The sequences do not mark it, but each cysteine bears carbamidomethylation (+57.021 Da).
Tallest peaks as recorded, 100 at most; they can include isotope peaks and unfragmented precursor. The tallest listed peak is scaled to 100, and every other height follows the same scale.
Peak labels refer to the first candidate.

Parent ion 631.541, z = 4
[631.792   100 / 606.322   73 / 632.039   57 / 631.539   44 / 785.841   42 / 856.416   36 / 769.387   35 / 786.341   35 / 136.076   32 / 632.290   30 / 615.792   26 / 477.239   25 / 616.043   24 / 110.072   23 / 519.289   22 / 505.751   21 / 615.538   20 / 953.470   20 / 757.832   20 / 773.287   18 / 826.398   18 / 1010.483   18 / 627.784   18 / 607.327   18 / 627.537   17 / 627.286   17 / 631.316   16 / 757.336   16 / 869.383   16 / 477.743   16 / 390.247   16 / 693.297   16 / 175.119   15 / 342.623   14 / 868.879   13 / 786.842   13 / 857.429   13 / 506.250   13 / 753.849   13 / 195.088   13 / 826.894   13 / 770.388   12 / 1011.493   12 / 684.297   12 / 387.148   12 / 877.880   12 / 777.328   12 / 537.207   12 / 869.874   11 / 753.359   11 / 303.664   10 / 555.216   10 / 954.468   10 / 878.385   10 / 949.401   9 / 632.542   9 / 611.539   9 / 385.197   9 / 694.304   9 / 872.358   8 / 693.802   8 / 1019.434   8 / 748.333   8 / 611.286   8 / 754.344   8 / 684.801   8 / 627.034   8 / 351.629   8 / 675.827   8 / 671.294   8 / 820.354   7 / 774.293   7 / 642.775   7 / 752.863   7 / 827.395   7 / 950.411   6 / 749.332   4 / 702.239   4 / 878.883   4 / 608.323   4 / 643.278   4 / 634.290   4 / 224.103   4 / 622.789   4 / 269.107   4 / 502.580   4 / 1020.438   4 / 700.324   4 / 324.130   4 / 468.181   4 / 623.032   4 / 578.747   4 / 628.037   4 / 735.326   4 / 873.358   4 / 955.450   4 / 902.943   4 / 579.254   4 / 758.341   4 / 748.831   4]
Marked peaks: precursor 4+ isotope = 631.792, y5 = 606.322, precursor 4+ 2nd isotope = 632.039, precursor 4+ = 631.539, b15 2+ = 785.841, y7 = 856.416, y6 = 769.387, b15 2+ isotope = 786.341, imm. Y = 136.076, precursor 4+ 3rd isotope = 632.290, precursor-CH4SO 4+ isotope = 615.792, y8 2+ = 477.239, precursor-CH4SO 4+ 2nd isotope = 616.043, imm. H = 110.072, y4 = 519.289, y9 2+ = 505.751, precursor-CH4SO 4+ = 615.538, y8 = 953.470, b14 2+ isotope = 757.832, b8 = 773.287, y14 2+ = 826.398, y9 = 1010.483, precursor-NH3 4+ 2nd isotope = 627.784, y5 isotope = 607.327, precursor-NH3 4+ isotope = 627.537, precursor-NH3 4+ = 627.286, b14 2+ = 757.336, b17-H2O 2+ isotope = 869.383, y8 2+ isotope = 477.743, y3 = 390.247, b13 2+ = 693.297, y1 = 175.119, b7-H2O 2+ = 342.623, b17-H2O 2+ = 868.879, b15 2+ 2nd isotope = 786.842, y9 2+ isotope = 506.250, b2 = 195.088, y14 2+ isotope = 826.894, y6 isotope = 770.388, y9 isotope = 1011.493, b13-H2O 2+ = 684.297, b8 2+ = 387.148, b17 2+ = 877.880, b15-NH3 2+ = 777.328, b6-H2O = 537.207, y13 2+ isotope = 753.359, y5 2+ = 303.664, b6 = 555.216, y8 isotope = 954.468, b17 2+ isotope = 878.385, y6 2+ = 385.197, b13 2+ 2nd isotope = 694.304, b9 = 872.358, b13 2+ isotope = 693.802, b10 = 1019.434, b14-H2O 2+ = 748.333, b13-H2O 2+ isotope = 684.801, precursor-H2O 4+ = 627.034, b7 2+ = 351.629, y12-NH3 2+ = 675.827, b8 isotope = 774.293, b12 2+ = 642.775, y13 2+ = 752.863, y14 2+ 2nd isotope = 827.395, b14-H2O 2+ 2nd isotope = 749.332, b17 2+ 2nd isotope = 878.883, b12 2+ isotope = 643.278, b6-H2O 2+ = 269.107, b10 isotope = 1020.438, b3 = 324.130, b5 = 468.181, b11 2+ = 578.747, precursor-NH3 4+ 3rd isotope = 628.037, b9 isotope = 873.358, y16-NH3 2+ = 902.943, b11 2+ isotope = 579.254, b14 2+ 2nd isotope = 758.341, b14-H2O 2+ isotope = 748.831
Likeliest peptide: HGESGSM(+15.99)AVFHQTQGPSYSESKR (firm, 99%)
Molecular formula: C105H159N33O38S
Monoisotopic mass: 2522.1244 Da
Intensity explained: 89%
Backbone bonds with an ion: 19 of 22
Organism: Homo sapiens
Observed mass: 2522.135 Da
Stretches of unproven order: H1-G2, S4-G5, S21-K22

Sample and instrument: Sample from Homo sapiens. The digesting enzyme was trypsin. Peptides were fragmented with HCD.